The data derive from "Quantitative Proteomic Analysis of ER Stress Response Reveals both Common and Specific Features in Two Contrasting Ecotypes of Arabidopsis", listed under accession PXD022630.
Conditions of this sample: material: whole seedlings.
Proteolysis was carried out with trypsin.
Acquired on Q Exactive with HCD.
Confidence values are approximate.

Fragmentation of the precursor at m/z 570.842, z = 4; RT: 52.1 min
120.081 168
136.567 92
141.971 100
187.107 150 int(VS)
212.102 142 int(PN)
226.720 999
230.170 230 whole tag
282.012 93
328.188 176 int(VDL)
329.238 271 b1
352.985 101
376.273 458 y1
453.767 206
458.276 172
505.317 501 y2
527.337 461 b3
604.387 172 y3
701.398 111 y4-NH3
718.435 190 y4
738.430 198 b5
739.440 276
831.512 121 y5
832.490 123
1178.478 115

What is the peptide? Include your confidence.
(+229.16)-VPTPNVSVVDLVINVEK(+229.16) (firm, 99%)

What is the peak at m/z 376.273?
m/z 376.273 corresponds to y1, i.e. the last residue (K), charge 1+.

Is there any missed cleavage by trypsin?
The peptide contains none.